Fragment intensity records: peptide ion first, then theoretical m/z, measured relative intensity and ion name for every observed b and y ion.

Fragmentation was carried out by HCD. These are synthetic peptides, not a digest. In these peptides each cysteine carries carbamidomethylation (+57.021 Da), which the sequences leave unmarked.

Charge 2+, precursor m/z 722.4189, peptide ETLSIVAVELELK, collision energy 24
147.113 | 3% = y1
231.098 | 10% = b2
260.197 | 5% = y2
344.182 | 6% = b3
389.239 | 4% = y3
431.214 | 9% = b4
450.774 | 1% = y8²⁺
502.324 | 6% = y4
507.316 | 2% = y9²⁺
544.298 | 6% = b5
550.832 | 1% = y10²⁺
631.366 | 18% = y5
643.366 | 4% = b6
714.403 | 3% = b7
730.435 | 26% = y6
801.472 | 64% = y7
813.472 | 1% = b8
900.540 | 100% = y8
942.514 | 1% = b9
1013.624 | 23% = y9
1100.656 | 35% = y10
1184.641 | 1% = b11
1213.740 | 12% = y11

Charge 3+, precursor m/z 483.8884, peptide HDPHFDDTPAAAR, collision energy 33
175.119 | 15% = y1
243.145 | 26% = y5²⁺
244.106 | 22% = b4²⁺
246.156 | 4% = y2
253.093 | 77% = b2
317.193 | 11% = y3
317.640 | 8% = b5²⁺
350.146 | 5% = b3
375.154 | 32% = b6²⁺
388.230 | 26% = y4
432.667 | 42% = b7²⁺
483.191 | 2% = b8²⁺
485.283 | 100% = y5
487.205 | 37% = b4
531.717 | 1% = b9²⁺
550.760 | 16% = y10²⁺
586.331 | 32% = y6
599.286 | 13% = y11²⁺
634.273 | 1% = b5
701.358 | 25% = y7
749.300 | 1% = b6
816.385 | 29% = y8
864.327 | 4% = b7
963.453 | 25% = y9
965.375 | 4% = b8

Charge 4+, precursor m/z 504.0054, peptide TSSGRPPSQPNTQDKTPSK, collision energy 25
147.113 | 1% = y1
189.087 | 16% = b2
280.674 | 1% = y5²⁺
331.198 | 1% = y3
372.528 | 1% = y10³⁺
452.740 | 2% = y8²⁺
489.242 | 5% = b5
558.288 | 10% = y10²⁺
560.340 | 1% = y5
579.967 | 9% = y16³⁺
608.978 | 100% = y17³⁺
637.989 | 35% = y18³⁺
675.367 | 1% = y6
762.886 | 1% = y14²⁺
803.426 | 1% = y7
904.473 | 1% = y8
1115.569 | 1% = y10

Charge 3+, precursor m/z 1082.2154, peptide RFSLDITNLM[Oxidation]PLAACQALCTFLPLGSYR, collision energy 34
175.119 | 10% = y1
304.177 | 3% = b2
338.182 | 6% = y2
391.209 | 1% = b3
425.214 | 4% = y3
474.251 | 3% = b8²⁺
482.236 | 12% = y4
504.293 | 2% = b4
530.793 | 9% = b9²⁺
595.320 | 5% = y5
604.311 | 8% = b10²⁺
619.320 | 23% = b5
652.837 | 1% = b11²⁺
692.373 | 100% = y6
709.379 | 3% = b12²⁺
732.404 | 10% = b6
744.898 | 2% = b13²⁺
780.416 | 2% = b14²⁺
805.457 | 24% = y7
833.452 | 7% = b7
860.431 | 1% = b15²⁺
924.461 | 1% = b16²⁺
947.495 | 22% = b8
952.525 | 18% = y8
959.979 | 4% = b17²⁺
1019.516 | 1% = y18²⁺
1053.573 | 19% = y9
1060.579 | 17% = b9
1207.614 | 40% = b10
1213.603 | 30% = y10
1326.688 | 18% = y11
1397.725 | 14% = y12
1417.751 | 4% = b12
1488.788 | 5% = b13
1525.783 | 5% = y13
1559.825 | 4% = b14
1685.814 | 5% = y14
1756.851 | 5% = y15
1827.888 | 4% = y16

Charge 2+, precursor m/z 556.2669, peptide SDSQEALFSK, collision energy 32
147.113 | 96% = y1
203.066 | 100% = b2
234.145 | 71% = y2
290.098 | 15% = b3
381.213 | 85% = y3
494.297 | 17% = y4
565.334 | 67% = y5
694.377 | 77% = y6
822.436 | 16% = y7
909.468 | 57% = y8

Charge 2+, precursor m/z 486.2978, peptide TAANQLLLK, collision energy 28
147.113 | 10% = y1
173.092 | 45% = b2
244.129 | 6% = b3
260.197 | 9% = y2
358.172 | 1% = b4
364.737 | 2% = y6²⁺
373.281 | 8% = y3
400.255 | 3% = y7²⁺
435.774 | 2% = y8²⁺
486.231 | 1% = b5
486.365 | 6% = y4
599.315 | 1% = b6
614.424 | 7% = y5
712.399 | 2% = b7
728.466 | 29% = y6
799.504 | 100% = y7
825.483 | 1% = b8
870.541 | 14% = y8

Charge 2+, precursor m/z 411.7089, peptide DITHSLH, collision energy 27
156.077 | 73% = y1
229.118 | 33% = b2
247.130 | 22% = y4²⁺
269.161 | 14% = y2
297.653 | 100% = y5²⁺
330.166 | 6% = b3
354.195 | 16% = y6²⁺
356.193 | 43% = y3
467.225 | 6% = b4
493.252 | 39% = y4
554.257 | 12% = b5
594.299 | 95% = y5
667.341 | 4% = b6
707.383 | 1% = y6

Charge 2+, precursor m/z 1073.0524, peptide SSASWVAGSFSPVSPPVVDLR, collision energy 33
175.119 | 20% = y1
288.203 | 99% = y2
403.230 | 10% = y3
502.298 | 12% = y4
519.220 | 11% = b5
618.288 | 10% = b6
689.325 | 8% = b7
795.472 | 88% = y7
882.504 | 32% = y8
1078.625 | 100% = y10
1165.658 | 66% = y11
1312.726 | 40% = y12
1399.758 | 30% = y13
1456.779 | 77% = y14
1527.817 | 77% = y15
1626.885 | 28% = y16

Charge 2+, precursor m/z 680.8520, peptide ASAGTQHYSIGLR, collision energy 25
159.076 | 6% = b2
175.119 | 21% = y1
230.114 | 4% = b3
287.135 | 8% = b4
288.203 | 4% = y2
345.224 | 30% = y3
388.183 | 8% = b5
423.235 | 7% = y7²⁺
458.309 | 10% = y4
487.264 | 6% = y8²⁺
516.241 | 9% = b6
537.788 | 19% = y9²⁺
545.341 | 44% = y5
566.299 | 59% = y10²⁺
593.796 | 2% = b12²⁺
601.817 | 100% = y11²⁺
645.333 | 43% = y12²⁺
653.300 | 28% = b7
708.404 | 61% = y6
816.363 | 19% = b8
845.463 | 67% = y7
903.396 | 6% = b9
973.521 | 26% = y8
1016.480 | 8% = b10
1073.501 | 3% = b11
1074.569 | 8% = y9
1131.591 | 12% = y10
1186.585 | 9% = b12
1202.628 | 5% = y11

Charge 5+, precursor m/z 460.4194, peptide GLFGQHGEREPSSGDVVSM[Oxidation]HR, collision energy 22
156.593 | 2% = y2²⁺
171.113 | 72% = b2
175.119 | 6% = y1
230.110 | 2% = y3²⁺
273.626 | 23% = y4²⁺
312.178 | 10% = y2
318.181 | 6% = b3
323.160 | 25% = y5²⁺
372.695 | 31% = y6²⁺
396.521 | 2% = y11³⁺
430.208 | 3% = y7²⁺
458.719 | 2% = y8²⁺
459.213 | 13% = y3
491.569 | 3% = y13³⁺
502.235 | 3% = y9²⁺
534.583 | 3% = y14³⁺
546.245 | 100% = y4
553.590 | 22% = y15³⁺
594.277 | 7% = y11²⁺
599.276 | 27% = y16³⁺
645.314 | 25% = y5
660.970 | 8% = y18³⁺
777.850 | 5% = b15²⁺
827.384 | 2% = b16²⁺

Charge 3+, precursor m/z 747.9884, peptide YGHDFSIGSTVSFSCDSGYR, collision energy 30
175.119 | 19% = y1
221.092 | 3% = b2
395.204 | 3% = y3
473.178 | 11% = b4
482.236 | 30% = y4
597.263 | 19% = y5
620.246 | 9% = b5
707.278 | 10% = b6
757.293 | 28% = y6
820.362 | 18% = b7
844.325 | 74% = y7
877.384 | 14% = b8
964.416 | 5% = b9
991.394 | 39% = y8
1065.464 | 12% = b10
1078.426 | 100% = y9
1164.532 | 5% = b11
1177.494 | 11% = y10

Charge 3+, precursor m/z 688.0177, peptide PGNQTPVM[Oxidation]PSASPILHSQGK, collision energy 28
147.113 | 13% = y1
155.081 | 9% = b2
204.134 | 10% = y2
269.124 | 17% = b3
278.646 | 7% = y5²⁺
332.193 | 10% = y3
335.188 | 5% = y6²⁺
397.183 | 26% = b4
419.225 | 26% = y4
440.256 | 52% = y8²⁺
483.772 | 32% = y9²⁺
498.231 | 66% = b5
519.291 | 6% = y10²⁺
556.284 | 33% = y5
562.807 | 4% = y11²⁺
611.333 | 100% = y12²⁺
669.368 | 27% = y6
684.851 | 27% = y13²⁺
694.352 | 87% = b7
782.452 | 8% = y7
782.911 | 56% = y15²⁺
833.435 | 29% = y16²⁺
841.387 | 59% = b8
879.505 | 99% = y8
929.959 | 5% = b18²⁺
958.470 | 7% = b19²⁺
966.537 | 49% = y9
1037.574 | 36% = y10
1096.509 | 8% = b11
1124.606 | 12% = y11
1183.541 | 10% = b12
1221.659 | 79% = y12

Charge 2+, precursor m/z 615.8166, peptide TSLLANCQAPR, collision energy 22
175.119 | 2% = y1
189.087 | 9% = b2
272.172 | 40% = y2
302.171 | 42% = b3
316.153 | 1% = y5²⁺
343.209 | 19% = y3
408.693 | 2% = y7²⁺
415.255 | 27% = b4
465.235 | 19% = y8²⁺
471.267 | 10% = y4
486.292 | 14% = b5
521.777 | 43% = y9²⁺
565.293 | 5% = y10²⁺
600.335 | 4% = b6
631.298 | 21% = y5
745.341 | 59% = y6
760.366 | 3% = b7
816.378 | 100% = y7
888.424 | 4% = b8
929.462 | 41% = y8
959.461 | 11% = b9
1042.546 | 8% = y9

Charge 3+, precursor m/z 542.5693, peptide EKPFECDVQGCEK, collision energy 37
147.113 | 23% = y1
247.107 | 1% = y4²⁺
258.145 | 32% = b2
276.155 | 20% = y2
311.137 | 1% = y5²⁺
355.198 | 1% = b3
360.671 | 1% = y6²⁺
436.186 | 22% = y3
493.208 | 100% = y4
502.266 | 6% = b4
621.266 | 53% = y5
684.782 | 2% = y11²⁺
720.334 | 25% = y6
791.339 | 2% = b6
835.361 | 13% = y7
906.366 | 20% = b7
995.392 | 5% = y8
1005.435 | 1% = b8
1124.435 | 3% = y9
1271.503 | 3% = y10